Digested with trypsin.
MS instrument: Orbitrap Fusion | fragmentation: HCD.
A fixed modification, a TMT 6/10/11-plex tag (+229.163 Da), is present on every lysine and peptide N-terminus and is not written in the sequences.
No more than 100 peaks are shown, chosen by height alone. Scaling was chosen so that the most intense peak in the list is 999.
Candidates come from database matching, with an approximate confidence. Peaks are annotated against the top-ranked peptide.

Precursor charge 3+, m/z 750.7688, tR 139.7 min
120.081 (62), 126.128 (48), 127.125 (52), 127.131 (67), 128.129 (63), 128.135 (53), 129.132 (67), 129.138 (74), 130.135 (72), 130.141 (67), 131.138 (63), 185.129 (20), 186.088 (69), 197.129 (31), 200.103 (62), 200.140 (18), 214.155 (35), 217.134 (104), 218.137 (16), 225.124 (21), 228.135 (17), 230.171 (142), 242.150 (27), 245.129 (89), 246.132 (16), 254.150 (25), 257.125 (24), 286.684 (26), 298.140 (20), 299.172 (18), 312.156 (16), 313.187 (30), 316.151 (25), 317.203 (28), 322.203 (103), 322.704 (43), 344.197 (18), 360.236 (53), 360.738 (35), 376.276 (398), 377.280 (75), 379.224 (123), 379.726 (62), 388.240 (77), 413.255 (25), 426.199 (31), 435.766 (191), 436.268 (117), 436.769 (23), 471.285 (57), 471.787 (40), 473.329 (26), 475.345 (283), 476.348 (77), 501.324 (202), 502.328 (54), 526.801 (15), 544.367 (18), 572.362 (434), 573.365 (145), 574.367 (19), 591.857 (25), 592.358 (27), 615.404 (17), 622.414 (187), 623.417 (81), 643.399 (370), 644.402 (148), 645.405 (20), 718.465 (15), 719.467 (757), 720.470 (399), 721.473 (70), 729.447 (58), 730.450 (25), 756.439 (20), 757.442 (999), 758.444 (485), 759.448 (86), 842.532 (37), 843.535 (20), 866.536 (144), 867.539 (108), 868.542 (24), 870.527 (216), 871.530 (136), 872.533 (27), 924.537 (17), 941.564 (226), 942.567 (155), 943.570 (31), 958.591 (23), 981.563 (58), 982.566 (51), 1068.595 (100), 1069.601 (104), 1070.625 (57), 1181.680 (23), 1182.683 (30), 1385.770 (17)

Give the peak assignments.
y1 +K = 376.276, y2 +V = 475.345, y3 +F = 622.414, y4 +P = 719.467, y4^2+ = 360.236, y5 +F = 866.536, y6 +D = 981.563, y7 +S = 1068.595, y8 +L = 1181.680, b1 +S = 317.203, b2 +A = 388.240, b3 +L = 501.324, b4 +A = 572.362, b5 +A = 643.399, b6 +N = 757.442, b7 +L = 870.527, b8 +A = 941.564, b8-17 = 924.537, a3 = 473.329, a4 = 544.367, a5 = 615.404, a6 = 729.447, a7 = 842.532, AL internal = 185.129, AN internal = 186.088, AQ internal = 200.103, NL-28 internal = 200.140, QL-28 internal = 214.155, FP-28 internal = 217.134, NL internal = 228.135, QL internal = 242.150, FP internal = 245.129, AAN internal = 257.125, LSD-18 internal = 298.140, ANL internal = 299.172, LAQ internal = 313.187, LSD internal = 316.151, PFV internal = 344.197, immonium F = 120.081, intact tag = 230.171, reporter ion = 126.128, reporter ion = 127.125, reporter ion = 127.131, reporter ion = 128.129, reporter ion = 128.135, reporter ion = 129.132, reporter ion = 129.138, reporter ion = 130.135, reporter ion = 130.141, reporter ion = 131.138, FP-28 internal M+1 = 218.137, FP internal M+1 = 246.132, y4^2+ M+1 = 360.738, y1 M+1 = 377.280, y2 M+1 = 476.348, b3 M+1 = 502.328, b4 M+1 = 573.365, b4 M+2 = 574.367, y3 M+1 = 623.417, b5 M+1 = 644.402, b5 M+2 = 645.405, y4 M+1 = 720.470, y4 M+2 = 721.473, a6 M+1 = 730.450, b6 M+1 = 758.444, b6 M+2 = 759.448, a7 M+1 = 843.535, y5 M+1 = 867.539, y5 M+2 = 868.542, b7 M+1 = 871.530, b7 M+2 = 872.533, b8 M+1 = 942.567, b8 M+2 = 943.570, y6 M+1 = 982.566, y7 M+1 = 1069.601, y8 M+1 = 1182.683

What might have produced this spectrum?
SALAANLAQLSDFPFVK (prob. 99%)